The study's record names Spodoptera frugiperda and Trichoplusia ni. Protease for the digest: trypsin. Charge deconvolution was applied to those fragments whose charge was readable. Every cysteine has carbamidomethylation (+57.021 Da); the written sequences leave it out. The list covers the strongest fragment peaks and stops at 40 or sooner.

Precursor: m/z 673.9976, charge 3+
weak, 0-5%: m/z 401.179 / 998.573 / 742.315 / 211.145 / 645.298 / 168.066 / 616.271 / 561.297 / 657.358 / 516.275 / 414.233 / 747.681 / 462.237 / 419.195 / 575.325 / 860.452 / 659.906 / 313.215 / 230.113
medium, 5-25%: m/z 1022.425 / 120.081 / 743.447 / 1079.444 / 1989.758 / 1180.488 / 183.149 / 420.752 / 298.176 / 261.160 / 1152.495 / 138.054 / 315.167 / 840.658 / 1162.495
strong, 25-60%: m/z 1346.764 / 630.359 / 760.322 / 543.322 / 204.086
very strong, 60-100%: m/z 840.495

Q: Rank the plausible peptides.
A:
- ERDPFDFDGTPLSPIASR 0.99

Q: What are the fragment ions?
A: imm. F (120.08); internal PL-CO (183.15); internal PL (211.15); internal PLS (298.18); b3 (401.18); y8²⁺ (420.75); y5 (543.32); y6 (630.36); b5 (645.30); b6-H2O (742.32); y7 (743.45); b6 (760.32); y8 (840.50); y10 (998.57); b8 (1022.43); b9 (1079.44); a10 (1152.50); b10-H2O (1162.50); b10 (1180.49)

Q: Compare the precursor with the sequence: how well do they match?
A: Compared with the calculated m/z (673.9972), the error amounts to +0.6 ppm.

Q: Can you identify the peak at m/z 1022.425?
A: The signal at m/z 1022.425 corresponds to b8, namely the first 8 residues (ERDPFDFD), charge 1+.

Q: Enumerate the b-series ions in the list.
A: b3, b5, b6, b8, b9 and b10.